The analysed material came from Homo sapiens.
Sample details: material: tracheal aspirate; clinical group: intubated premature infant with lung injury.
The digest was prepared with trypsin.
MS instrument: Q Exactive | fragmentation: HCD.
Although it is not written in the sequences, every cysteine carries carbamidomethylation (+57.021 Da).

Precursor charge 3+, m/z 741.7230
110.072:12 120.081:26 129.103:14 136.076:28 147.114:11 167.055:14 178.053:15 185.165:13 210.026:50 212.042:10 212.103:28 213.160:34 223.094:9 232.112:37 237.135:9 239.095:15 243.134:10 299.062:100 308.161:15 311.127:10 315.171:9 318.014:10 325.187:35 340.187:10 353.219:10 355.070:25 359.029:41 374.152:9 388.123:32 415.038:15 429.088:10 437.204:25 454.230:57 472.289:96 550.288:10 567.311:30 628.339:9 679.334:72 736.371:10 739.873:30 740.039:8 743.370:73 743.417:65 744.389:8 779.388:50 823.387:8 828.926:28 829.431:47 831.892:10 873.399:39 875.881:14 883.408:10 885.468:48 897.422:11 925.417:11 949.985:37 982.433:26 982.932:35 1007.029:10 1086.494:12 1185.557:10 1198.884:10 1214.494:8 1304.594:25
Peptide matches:
1) NPLEIVSIPDNHGHIDPSLR	very likely, 90%
Mods: none
Precursor error: +1.3 ppm
Matched intensity: 37%
Protein: Retinoic acid receptor responder protein 1 (RARRES1, P49788)
Taxon: Homo sapiens
Neutral mass: 2222.147 Da
Stretches of unproven order: N1-P2, S7-I8, P9-D16, P17-R20
Fragment assignments:
110.072,immonium H
212.103,b2
308.161,b3-NH3
325.187,b3
340.187,PLE internal
437.204,b4-NH3
454.230,b4
472.289,y4
550.288,b5-NH3
567.311,b5
679.334,y12^2
779.388,y14^2
828.926,y15^2
829.431,y15^2 isotope
885.468,y16^2
949.985,y17^2